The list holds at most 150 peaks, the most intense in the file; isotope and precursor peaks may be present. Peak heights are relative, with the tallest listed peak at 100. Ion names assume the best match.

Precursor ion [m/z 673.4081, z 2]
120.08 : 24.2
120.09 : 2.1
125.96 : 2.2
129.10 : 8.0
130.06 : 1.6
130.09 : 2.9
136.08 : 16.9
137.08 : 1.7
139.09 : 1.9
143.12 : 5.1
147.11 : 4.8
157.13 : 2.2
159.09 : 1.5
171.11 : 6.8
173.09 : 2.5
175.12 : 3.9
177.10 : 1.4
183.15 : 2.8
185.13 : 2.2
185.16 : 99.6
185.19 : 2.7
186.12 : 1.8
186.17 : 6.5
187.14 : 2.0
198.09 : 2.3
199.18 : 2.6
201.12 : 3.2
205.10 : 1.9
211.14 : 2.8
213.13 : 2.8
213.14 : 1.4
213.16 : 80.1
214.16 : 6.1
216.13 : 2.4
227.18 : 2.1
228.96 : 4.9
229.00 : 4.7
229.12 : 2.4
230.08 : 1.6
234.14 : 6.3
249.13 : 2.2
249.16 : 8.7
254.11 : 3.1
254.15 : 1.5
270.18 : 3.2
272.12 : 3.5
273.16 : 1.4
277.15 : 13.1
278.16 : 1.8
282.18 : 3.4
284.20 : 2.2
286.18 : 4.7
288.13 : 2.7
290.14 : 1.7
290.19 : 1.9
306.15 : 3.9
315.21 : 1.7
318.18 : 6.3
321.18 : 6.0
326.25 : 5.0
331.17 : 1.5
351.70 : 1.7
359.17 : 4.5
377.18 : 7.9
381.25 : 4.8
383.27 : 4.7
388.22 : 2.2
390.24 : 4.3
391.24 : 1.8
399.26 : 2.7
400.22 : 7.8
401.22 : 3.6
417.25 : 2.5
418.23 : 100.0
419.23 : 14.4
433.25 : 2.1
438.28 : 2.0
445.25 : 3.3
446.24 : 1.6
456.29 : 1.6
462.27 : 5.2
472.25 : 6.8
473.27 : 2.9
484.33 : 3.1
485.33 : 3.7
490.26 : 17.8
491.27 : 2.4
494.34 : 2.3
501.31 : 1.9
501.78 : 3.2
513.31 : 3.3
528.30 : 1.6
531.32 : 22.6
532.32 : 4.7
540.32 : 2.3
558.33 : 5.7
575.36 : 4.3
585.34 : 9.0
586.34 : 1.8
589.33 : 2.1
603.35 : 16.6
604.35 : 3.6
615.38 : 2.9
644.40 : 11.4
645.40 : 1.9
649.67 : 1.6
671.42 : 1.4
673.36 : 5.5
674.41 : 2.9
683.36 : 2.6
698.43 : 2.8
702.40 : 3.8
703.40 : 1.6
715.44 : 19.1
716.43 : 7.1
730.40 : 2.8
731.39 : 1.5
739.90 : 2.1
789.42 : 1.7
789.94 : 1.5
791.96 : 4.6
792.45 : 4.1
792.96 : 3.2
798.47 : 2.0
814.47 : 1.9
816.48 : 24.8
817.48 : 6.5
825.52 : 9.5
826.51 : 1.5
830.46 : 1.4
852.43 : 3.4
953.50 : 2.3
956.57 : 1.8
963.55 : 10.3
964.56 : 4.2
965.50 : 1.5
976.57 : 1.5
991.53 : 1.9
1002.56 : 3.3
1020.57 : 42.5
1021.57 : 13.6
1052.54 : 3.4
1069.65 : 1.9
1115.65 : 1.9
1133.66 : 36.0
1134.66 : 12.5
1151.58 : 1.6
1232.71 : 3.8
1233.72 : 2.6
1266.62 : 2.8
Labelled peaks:
147.11: y1 +K
234.14: y2 +S
321.18: y3 +S
418.23: y4 +P
531.32: y5 +L
644.40: y6 +L
715.44: y7 +A
816.48: y8 +T
963.55: y9 +F
1020.57: y10 +G
1133.66: y11 +I
213.16: b2 +IV
326.25: b3 +I
383.27: b4 +G
129.10: y1-H2O
130.09: y1-NH3
216.13: y2-H2O
400.22: y4-H2O
513.31: y5-H2O
798.47: y8-H2O
1002.56: y10-H2O
501.78: y10-H2O 2+
1115.65: y11-H2O
558.33: y11-H2O 2+
185.16: a2
143.12: internal IG-CO
171.11: internal IG
173.09: internal TA
177.10: internal GF-CO
183.15: internal LP-CO
199.18: internal LL-CO
205.10: internal GF
211.14: internal LP
227.18: internal LL
254.11: internal PSS-H2O
270.18: internal VIG
272.12: internal PSS
286.18: internal TAL
288.13: internal GFT-H2O
306.15: internal GFT
318.18: internal IGF
377.18: internal GFTA
399.26: internal TALL
417.25: internal VIGF
419.23: internal IGFT
433.25: internal FTAL
120.08: Imm-F
186.17: a2 isotope
214.16: b2 isotope
532.32: y5 isotope
645.40: y6 isotope
817.48: y8 isotope
1021.57: y10 isotope
1134.66: y11 isotope
Candidate sequences:
- IVIGFTALLPSSK (prob. 0.99)
Elemental formula: C64H108N14O17; Share of listed intensity explained: 67%; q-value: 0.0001; Neutral mass: 1344.802 Da

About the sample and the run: Sample conditions: organism: Metallosphaera javensis; material: whole cells; treatment: none (host monoculture). enzyme=trypsin. Fragment spectra were generated by HCD and measured on Orbitrap Exploris 480.